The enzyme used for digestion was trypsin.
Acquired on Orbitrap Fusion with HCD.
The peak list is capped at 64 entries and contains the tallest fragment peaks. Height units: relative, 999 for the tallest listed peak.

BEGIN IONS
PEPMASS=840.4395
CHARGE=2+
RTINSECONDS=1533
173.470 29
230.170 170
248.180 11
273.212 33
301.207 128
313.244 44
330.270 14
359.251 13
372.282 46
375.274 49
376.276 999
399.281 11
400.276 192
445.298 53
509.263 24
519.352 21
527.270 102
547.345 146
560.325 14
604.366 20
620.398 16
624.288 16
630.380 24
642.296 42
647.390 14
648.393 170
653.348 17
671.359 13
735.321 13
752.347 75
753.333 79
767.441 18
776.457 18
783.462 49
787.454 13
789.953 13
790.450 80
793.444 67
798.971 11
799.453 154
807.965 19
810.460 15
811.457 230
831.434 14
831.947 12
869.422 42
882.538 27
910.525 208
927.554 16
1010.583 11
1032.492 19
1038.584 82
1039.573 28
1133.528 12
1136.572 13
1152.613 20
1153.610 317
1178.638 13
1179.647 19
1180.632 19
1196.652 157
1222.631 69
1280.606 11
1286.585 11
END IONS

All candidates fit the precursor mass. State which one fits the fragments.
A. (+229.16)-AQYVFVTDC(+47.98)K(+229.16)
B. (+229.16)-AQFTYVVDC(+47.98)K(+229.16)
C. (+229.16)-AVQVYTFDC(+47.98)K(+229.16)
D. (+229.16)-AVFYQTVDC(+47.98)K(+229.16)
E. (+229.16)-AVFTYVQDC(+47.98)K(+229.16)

E fits best.

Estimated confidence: strong
Annotation:
y(1)+: 376.276
y(2)+: 527.270
y(3)+: 642.296
y(5)+: 869.422
y(6)+: 1032.492
y(7)+: 1133.528
y(8)+: 1280.606
b(1)+: 301.207
b(2)+: 400.276
b(3)+: 547.345
b(4)+: 648.393
b(5)+: 811.457
b(6)+: 910.525
b(7)+: 1038.584
b(8)+: 1153.610
y(1)-NH3+: 359.251
y(2)-H2O+: 509.263
y(3)-H2O+: 624.288
y(4)-H2O+: 752.347
y(4)-NH3+: 753.333
b(4)-H2O+: 630.380
b(5)-H2O+: 793.444
b(9)-H2O+: 1286.585
a(1)+: 273.212
a(2)+: 372.282
a(3)+: 519.352
a(4)+: 620.398
a(5)+: 783.462
a(7)+: 1010.583
prec-H2O++: 831.434
intact tag: 230.170